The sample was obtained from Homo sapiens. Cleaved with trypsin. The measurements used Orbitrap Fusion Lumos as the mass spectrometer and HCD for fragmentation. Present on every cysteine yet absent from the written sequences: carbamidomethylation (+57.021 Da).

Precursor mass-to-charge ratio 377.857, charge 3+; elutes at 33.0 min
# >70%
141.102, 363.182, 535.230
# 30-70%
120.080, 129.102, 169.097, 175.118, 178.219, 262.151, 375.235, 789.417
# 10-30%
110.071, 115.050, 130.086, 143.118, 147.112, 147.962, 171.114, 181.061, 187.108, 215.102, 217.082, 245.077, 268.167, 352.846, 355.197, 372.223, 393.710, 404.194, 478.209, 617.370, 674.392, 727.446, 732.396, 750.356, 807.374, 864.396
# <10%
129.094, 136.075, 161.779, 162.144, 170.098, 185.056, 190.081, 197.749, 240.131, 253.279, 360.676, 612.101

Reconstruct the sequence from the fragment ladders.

The neutral mass of the precursor (m/z 377.857, 3+) is 1130.549 Da.

For the y series, read from the C-terminus and start from water plus a proton (19.018):
y1 175.118: +156.100 = R
y3 363.182: +188.064 = a gap that fits G + M, or S + T (order open)
y4 478.209: +115.027 = D
y5 535.230: +57.021 = G
y? 864.396: +329.166 = an unassigned stretch
MH+ minus the last y ion: 267.16 = an unassigned stretch

b-ion series, N-terminus onward, starting at 1.007 (a proton):
b2 169.097: +168.090 = a gap that fits A + P (order open)
b3 268.167: +99.070 = V
b4 355.197: +87.030 = S

Across the two ladders, b 355.197 to the complement of y 535.230: 242.14 = a gap that fits E + L/I, or K + N (order open)

These steps get as far as [168.090 Da]VS[242.14 Da]GD[188.064 Da]R, leaving the gaps open.

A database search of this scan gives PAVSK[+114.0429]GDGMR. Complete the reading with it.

- PA: calculated 168.090, observed 168.090
- K[+114.0429]: calculated 242.138, observed 242.14
- GM: calculated 188.062, observed 188.064
Calculated mass 1130.550 Da; observed 1130.549 Da.

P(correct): 99%
Annotated peaks: 141.102 a2, 169.097 b2, 170.098 b2 isotope, 175.118 y1, 268.167 b3, 355.197 b4, 363.182 y3, 478.209 y4, 535.230 y5, 864.396 y7